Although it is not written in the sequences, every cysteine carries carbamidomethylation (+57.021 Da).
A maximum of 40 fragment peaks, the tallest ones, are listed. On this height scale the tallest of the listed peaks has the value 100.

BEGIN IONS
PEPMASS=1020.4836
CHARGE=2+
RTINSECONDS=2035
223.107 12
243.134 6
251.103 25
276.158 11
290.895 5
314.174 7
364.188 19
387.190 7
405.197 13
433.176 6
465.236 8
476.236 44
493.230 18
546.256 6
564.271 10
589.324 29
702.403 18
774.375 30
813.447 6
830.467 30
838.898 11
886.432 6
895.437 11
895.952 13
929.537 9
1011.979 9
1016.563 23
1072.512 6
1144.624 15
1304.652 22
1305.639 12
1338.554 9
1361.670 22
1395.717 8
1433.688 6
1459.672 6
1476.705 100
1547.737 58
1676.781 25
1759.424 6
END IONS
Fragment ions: y2 (276.16) | y3 (405.20) | y4 (476.24) | y5 (589.32) | y6 (702.40) | y7 (830.47) | y8 (929.54) | y9 (1016.56) | y10 (1144.62) | y11 (1304.65) | y12 (1361.67) | y13 (1476.71) | y14 (1547.74) | y14 2+ (774.38) | y15 (1676.78) | y15 2+ (838.90) | y16 2+ (895.44) | b2 (251.10) | b3 (364.19) | b4 (493.23) | b5 (564.27) | b12 (1338.55) | y3-H2O (387.19) | y7-NH3 (813.45) | y13-NH3 (1459.67) | y16-H2O 2+ (886.43) | b5-H2O (546.26) | a2 (223.11) | a4 (465.24) | precursor-NH3 2+ (1011.98) | LE internal (243.13) | LEA internal (314.17)
Rank 1: SYLEAN(+0.98)GCQSVQLLAEEK
Confidence: 0.99
Elemental formula: C86H138N22O33S; Mass error: +0.4 ppm; Share of listed intensity explained: 91%; Bond coverage: 15 of 17; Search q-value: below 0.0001; Protein's organism: Ferrimicrobium acidiphilum; Order not shown by the fragments: S1-Y2, E17-K18

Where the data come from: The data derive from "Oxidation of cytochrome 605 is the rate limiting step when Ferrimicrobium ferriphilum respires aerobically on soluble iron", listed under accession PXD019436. The sample was obtained from Ferrimicrobium acidiphilum DSM 19497. Experimental condition: strain: DSM 19497; material: cells. The protease here was trypsin. Spectra from Orbitrap Fusion, fragmentation method HCD.